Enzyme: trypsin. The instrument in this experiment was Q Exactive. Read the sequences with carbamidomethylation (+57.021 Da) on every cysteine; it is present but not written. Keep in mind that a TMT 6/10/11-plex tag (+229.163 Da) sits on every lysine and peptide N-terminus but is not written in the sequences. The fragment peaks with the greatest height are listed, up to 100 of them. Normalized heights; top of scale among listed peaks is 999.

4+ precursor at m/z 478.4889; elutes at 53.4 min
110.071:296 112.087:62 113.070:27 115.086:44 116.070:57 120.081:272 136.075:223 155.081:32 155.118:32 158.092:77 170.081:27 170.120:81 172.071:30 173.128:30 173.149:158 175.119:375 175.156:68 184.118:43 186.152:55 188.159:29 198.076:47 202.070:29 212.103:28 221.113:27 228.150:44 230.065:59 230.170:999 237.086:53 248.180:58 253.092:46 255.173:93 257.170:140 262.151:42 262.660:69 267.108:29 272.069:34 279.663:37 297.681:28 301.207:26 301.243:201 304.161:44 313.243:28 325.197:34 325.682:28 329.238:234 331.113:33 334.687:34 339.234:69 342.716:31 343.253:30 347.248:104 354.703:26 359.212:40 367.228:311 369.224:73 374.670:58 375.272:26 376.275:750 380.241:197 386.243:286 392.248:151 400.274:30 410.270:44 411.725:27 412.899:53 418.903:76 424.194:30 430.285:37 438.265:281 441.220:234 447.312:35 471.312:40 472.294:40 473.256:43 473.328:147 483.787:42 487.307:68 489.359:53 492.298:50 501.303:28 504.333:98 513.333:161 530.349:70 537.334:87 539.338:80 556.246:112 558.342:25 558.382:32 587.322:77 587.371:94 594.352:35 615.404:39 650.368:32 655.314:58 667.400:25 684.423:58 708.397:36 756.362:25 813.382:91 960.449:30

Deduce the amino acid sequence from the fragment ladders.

The 4+ precursor ion, m/z 478.4889, has neutral mass 1909.926 Da.

Start at 19.018 (water plus a proton) and follow the y series from the C-terminus:
y1 175.119: +156.101 = R
y2 304.161: +129.042 = E
y3 441.220: +137.059 = H
y4 556.246: +115.026 = D
y5 655.314: +99.068 = V
y6 756.362: +101.048 = T
y7 813.382: +57.020 = G
y8 960.449: +147.067 = F
Subtract the last y ion from the whole peptide (MH+): 950.48 = a gap that this step does not resolve

Start at 1.007 (a proton) and follow the b series from the N-terminus:
b1 367.228: +366.221 = H with the terminal +229.16
b2 438.265: +71.037 = A
b3 537.334: +99.069 = V
b4 594.352: +57.018 = G
b5 708.397: +114.045 = N

b 708.397 plus y 960.449 differs from the neutral mass plus two protons by 243.10 = a gap, perhaps D + Q, or E + N, or G + W

So far the sequence reads HAVGN[243.10 Da]FGTVDHER, with masses in place of the unread parts.

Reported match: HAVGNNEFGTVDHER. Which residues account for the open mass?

243.10 = NE (calculated 243.086)
Total: 1909.923 Da calculated, 1909.926 Da from the precursor.

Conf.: very strong
Ion assignments: 175.119 -> y1, 304.161 -> y2, 441.220 -> y3, 221.113 -> y3²⁺, 556.246 -> y4, 655.314 -> y5, 756.362 -> y6, 813.382 -> y7, 960.449 -> y8, 367.228 -> b1, 184.118 -> b1²⁺, 438.265 -> b2, 537.334 -> b3, 594.352 -> b4, 297.681 -> b4²⁺, 708.397 -> b5, 354.703 -> b5²⁺, 411.725 -> b6²⁺, 158.092 -> y1-NH3, 424.194 -> y3-NH3, 339.234 -> a1, 410.270 -> a2, 110.071 -> H immonium, 112.087 -> R-NH3 immonium, 120.081 -> F immonium, 230.170 -> cleaved tag